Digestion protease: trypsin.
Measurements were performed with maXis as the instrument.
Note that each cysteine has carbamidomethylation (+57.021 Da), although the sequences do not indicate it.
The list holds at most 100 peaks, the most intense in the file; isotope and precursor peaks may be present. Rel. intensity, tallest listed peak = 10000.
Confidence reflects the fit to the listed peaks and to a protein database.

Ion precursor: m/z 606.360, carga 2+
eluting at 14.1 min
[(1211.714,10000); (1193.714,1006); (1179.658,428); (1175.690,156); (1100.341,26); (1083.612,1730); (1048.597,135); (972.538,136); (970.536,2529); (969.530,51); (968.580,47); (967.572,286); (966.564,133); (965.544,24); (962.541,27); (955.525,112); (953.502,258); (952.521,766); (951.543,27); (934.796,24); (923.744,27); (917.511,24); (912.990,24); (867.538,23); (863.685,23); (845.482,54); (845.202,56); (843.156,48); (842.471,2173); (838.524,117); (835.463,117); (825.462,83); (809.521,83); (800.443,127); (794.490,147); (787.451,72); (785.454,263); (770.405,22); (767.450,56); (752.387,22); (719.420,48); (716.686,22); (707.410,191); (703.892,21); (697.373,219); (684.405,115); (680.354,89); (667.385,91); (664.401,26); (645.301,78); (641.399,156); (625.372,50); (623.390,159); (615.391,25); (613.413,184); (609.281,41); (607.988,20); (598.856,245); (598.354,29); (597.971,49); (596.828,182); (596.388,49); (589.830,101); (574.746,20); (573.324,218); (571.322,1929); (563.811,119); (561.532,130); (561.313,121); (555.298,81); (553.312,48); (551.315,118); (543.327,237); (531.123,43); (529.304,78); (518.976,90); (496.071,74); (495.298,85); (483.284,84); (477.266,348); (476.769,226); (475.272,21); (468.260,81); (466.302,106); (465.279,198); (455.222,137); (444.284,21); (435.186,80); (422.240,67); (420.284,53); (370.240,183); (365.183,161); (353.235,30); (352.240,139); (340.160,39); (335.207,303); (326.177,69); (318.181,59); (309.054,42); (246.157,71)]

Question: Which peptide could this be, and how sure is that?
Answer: KLQGTLPVEAR, 99%

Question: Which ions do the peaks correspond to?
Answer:
* 246.157 = y2
* 352.240 = b3-H2O
* 370.240 = b3
* 475.272 = b9-NH3(2+)
* 476.769 = y9-H2O(2+)
* 553.312 = y5-H2O
* 571.322 = y5
* 623.390 = b6-H2O
* 641.399 = b6
* 667.385 = y6-NH3
* 684.405 = y6
* 767.450 = y7-H2O
* 785.454 = y7
* 842.471 = y8
* 952.521 = y9-H2O
* 953.502 = y9-NH3
* 966.564 = b9
* 970.536 = y9
* 1083.612 = y10
* 1211.714 = p